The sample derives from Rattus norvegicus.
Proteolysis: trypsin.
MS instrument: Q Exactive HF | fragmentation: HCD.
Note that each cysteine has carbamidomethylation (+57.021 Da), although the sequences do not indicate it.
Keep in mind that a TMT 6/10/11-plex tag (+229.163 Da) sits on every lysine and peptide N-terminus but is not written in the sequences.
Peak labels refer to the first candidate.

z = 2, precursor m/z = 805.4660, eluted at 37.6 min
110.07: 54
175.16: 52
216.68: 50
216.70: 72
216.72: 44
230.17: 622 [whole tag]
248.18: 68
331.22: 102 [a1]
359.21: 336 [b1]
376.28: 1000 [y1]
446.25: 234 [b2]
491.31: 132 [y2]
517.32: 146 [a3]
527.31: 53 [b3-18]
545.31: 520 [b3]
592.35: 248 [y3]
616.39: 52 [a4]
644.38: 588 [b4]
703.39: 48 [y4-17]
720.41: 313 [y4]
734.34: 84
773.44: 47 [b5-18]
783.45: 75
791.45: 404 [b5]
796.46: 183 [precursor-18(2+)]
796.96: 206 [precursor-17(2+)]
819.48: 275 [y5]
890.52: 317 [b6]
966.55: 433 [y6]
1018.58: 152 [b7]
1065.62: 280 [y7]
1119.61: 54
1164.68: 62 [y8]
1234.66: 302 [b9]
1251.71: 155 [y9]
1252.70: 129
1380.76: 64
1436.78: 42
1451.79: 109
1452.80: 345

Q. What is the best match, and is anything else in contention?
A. ESVVFVQTDK 99%

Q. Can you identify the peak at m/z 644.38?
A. Ion b4 is the peak at m/z 644.38: the first 4 residues (ESVV), charge 1+.

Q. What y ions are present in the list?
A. y1, y2, y3, y4, y5, y6, y7, y8 and y9.

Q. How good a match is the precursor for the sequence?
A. theoretical_mz=805.4637; error=+2.8 ppm.